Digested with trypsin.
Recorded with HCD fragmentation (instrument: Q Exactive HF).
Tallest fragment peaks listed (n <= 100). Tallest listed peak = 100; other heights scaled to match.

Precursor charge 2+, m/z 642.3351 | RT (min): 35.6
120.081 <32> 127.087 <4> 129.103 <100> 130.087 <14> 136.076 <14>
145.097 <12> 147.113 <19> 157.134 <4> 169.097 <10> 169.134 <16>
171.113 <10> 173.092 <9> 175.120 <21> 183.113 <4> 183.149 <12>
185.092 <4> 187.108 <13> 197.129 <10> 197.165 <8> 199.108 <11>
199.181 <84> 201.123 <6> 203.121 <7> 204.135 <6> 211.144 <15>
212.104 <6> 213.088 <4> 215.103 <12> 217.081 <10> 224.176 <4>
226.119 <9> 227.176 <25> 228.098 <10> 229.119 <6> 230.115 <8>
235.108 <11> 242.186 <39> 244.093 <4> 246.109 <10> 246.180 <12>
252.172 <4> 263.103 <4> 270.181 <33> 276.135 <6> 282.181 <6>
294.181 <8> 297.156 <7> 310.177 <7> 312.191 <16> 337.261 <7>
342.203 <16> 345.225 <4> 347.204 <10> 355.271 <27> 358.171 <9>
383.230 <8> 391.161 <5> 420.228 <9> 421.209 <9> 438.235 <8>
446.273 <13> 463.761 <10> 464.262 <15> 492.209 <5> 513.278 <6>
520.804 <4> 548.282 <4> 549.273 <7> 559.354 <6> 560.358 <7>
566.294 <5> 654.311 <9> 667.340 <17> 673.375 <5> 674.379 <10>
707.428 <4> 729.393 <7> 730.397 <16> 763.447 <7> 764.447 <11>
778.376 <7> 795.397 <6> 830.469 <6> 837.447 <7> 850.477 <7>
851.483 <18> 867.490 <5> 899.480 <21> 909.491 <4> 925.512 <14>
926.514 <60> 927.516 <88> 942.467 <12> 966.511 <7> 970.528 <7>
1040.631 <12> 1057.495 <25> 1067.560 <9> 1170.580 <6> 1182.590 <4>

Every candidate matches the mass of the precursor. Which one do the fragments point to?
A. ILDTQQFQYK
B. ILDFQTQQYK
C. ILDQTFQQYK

Candidate B. Series b and y, matched ions: 9 for A, 11 for B and 9 for C.

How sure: 99%
Assigned peaks:
ion	m/z
y1 +K	147.113
y2 +Y	310.177
y3 +Q	438.235
y4 +Q	566.294
y5 +T	667.340
y6 +Q	795.397
y7 +F	942.467
y8 +D	1057.495
y9 +L	1170.580
b2 +IL	227.176
b3 +D	342.203
y1-H2O	129.103
y1-NH3	130.087
y3-H2O	420.228
y3-NH3	421.209
y4-H2O	548.282
y6-NH3	778.376
a2	199.181
internal QTQ	358.171
internal DFQ	391.161
internal DFQT	492.209
imm F	120.081
imm Y	136.076